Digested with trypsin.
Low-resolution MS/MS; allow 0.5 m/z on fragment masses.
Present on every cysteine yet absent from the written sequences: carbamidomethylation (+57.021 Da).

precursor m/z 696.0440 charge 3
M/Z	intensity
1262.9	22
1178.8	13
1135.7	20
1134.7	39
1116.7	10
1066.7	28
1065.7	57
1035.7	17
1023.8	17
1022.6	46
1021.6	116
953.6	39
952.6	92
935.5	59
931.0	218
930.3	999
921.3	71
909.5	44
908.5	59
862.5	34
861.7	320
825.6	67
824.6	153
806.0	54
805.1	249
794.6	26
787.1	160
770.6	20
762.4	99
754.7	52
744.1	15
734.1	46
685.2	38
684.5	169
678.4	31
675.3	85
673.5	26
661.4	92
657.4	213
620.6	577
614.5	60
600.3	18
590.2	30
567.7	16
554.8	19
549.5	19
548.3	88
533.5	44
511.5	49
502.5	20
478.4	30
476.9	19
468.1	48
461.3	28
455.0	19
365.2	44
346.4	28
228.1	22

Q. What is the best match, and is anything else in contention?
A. VQHLTAEEIIQYISDAKK 99%

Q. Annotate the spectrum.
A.
228.1 → b2
346.4 → y3
365.2 → b3
478.4 → b4
511.5 → b9 2+
533.5 → y9 2+
548.3 → y5
590.2 → y10 2+
620.6 → y16 3+
657.4 → y17-H2O 3+ or y17-NH3 3+
661.4 → y6
754.7 → y13 2+
762.4 → b7-NH3
805.1 → y14 2+
824.6 → y7
825.6 → y7 iso1
861.7 → y15 2+
908.5 → b8
909.5 → b8 iso1
930.3 → y16 2+
935.5 → y8-NH3
952.6 → y8
953.6 → y8 iso1
1021.6 → b9
1022.6 → b9 iso1
1065.7 → y9
1066.7 → y9 iso1
1134.7 → b10
1135.7 → b10 iso1
1262.9 → b11